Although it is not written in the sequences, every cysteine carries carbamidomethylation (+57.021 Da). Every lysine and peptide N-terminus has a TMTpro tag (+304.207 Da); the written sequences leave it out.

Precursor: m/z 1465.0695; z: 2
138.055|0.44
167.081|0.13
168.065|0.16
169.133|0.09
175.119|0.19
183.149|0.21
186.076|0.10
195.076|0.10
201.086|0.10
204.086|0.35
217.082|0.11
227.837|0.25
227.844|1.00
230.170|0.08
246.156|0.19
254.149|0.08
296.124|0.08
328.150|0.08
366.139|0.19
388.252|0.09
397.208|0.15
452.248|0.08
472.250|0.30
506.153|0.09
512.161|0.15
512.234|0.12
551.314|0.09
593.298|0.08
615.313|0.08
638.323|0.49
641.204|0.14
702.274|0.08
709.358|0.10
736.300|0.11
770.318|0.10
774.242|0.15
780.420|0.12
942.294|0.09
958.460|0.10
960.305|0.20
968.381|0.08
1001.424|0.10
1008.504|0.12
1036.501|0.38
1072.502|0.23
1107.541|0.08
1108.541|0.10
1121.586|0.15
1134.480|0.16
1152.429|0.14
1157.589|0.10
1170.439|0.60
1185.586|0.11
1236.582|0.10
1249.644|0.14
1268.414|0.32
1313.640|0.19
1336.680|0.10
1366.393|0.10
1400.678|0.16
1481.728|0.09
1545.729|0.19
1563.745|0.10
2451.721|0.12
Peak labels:
mz,ion
452.25,b1
551.31,b2-CH4SO
615.31,b2
780.42,b4-CH4SO
958.46,b5
1008.50,b6-CH4SO
1072.50,b6
1121.59,b7-CH4SO
1157.59,a7
1185.59,b7
1249.64,b8-CH4SO
1268.41,y11-H3PO4
1313.64,b8
1336.68,b9-CH4SO
1366.39,y11
1400.68,b9
1545.73,b10-H2O
1563.75,b10
Possible sequences:
#1 M(ox)YTQNNIQSYPIGEDEES(ph)ES(ph)D, strong, 90%
PTMs: oxidation on M1, phosphorylation on S18 and phosphorylation on S20
Molecular formula: C109[13C]7H176N26[15N]2O54P2S
Precursor mass error: -0.5 ppm
Intensity explained: 23%
Bonds covered: 8 of 20
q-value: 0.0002
Protein match: Synaptic vesicular amine transporter (SLC18A2, Q05940)
Observed mass: 2928.124 Da

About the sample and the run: The biological source of the sample is Homo sapiens. Sample details: method: TMTpro 18-plex, Orbitrap HCD MS2. The peptides result from digestion with trypsin. The peptide ions were fragmented by HCD.